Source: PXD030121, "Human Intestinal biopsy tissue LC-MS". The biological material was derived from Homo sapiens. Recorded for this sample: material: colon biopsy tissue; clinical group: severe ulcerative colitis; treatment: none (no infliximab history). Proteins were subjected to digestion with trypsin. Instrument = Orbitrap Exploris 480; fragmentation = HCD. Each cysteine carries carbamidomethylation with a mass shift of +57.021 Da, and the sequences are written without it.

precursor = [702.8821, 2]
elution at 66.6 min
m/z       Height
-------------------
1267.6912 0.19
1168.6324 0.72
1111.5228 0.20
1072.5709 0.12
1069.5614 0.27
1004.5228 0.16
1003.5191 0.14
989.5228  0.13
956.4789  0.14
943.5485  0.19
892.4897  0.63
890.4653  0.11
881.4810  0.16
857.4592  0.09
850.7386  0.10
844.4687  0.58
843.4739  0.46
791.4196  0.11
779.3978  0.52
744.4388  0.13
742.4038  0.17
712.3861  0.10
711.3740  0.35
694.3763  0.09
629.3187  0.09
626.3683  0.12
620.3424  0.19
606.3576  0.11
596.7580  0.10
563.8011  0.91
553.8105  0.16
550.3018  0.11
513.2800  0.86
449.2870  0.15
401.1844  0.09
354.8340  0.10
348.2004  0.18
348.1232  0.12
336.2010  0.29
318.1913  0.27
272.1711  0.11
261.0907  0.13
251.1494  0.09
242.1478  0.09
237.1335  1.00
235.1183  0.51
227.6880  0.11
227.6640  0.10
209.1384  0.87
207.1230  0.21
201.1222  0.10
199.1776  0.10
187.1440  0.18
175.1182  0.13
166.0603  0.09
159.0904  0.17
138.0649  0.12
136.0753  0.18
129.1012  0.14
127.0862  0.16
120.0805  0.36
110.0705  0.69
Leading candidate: HVVLSQDIPHIF
Estimated probability: 0.99
Also possible: nothing close
Modifications: none
Molecular formula: C66H101N17O17
Theoretical neutral mass: 1403.7561 Da
Explained intensity: 60%
Bonds covered: 8 of 11
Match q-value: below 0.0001
From protein: Prolow-density lipoprotein receptor-related protein 1 (LRP1, Q07954)
Measured neutral mass: 1403.750 Da
Cleavage: one end was not made by the enzyme
Fragment assignments: 513.2800 y4, 626.3683 y5, 956.4789 y8, 1069.5614 y9, 1168.6324 y10, 1267.6912 y11, 237.1335 b2, 336.2010 b3, 449.2870 b4, 779.3978 b7, 892.4897 b8, 563.8011 b10++, 620.3424 b11++, 318.1913 b3-H2O, 209.1384 a2, 201.1222 int. LS, 207.1230 int. PH-CO, 235.1183 int. PH, 251.1494 int. HI, 348.2004 int. IPH, 110.0705 imm(H), 120.0805 imm(F)